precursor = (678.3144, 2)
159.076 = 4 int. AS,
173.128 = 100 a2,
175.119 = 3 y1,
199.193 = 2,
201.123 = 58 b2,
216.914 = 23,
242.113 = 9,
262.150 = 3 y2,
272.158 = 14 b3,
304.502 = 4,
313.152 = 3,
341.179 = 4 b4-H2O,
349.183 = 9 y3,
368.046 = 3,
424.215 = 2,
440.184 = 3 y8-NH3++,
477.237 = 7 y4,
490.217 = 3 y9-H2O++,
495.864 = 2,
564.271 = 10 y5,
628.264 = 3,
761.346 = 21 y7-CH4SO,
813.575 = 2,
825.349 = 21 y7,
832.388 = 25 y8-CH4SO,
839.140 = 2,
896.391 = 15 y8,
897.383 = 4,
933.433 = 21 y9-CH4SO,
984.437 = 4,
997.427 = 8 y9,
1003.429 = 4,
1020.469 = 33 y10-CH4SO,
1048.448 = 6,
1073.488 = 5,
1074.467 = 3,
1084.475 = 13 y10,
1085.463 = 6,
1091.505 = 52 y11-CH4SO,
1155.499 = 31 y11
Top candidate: TVASTAM(+15.99)NSQSSR
Estimated probability: 0.99
Molecular formula: C51H90N18O23S
Calculated monoisotopic mass: 1354.6147 Da
Backbone bonds with an ion: 10 of 12
Precursor neutral mass: 1354.614 Da

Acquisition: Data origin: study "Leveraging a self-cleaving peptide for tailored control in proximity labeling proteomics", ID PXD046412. Species sampled: Homo sapiens. Sample conditions: material: cells; extract: streptavidin pull-down of biotinylated proteins. Protease: trypsin. The mass spectrometer was Q Exactive HF. The software merged each recognised isotope cluster into one peak at charge 1.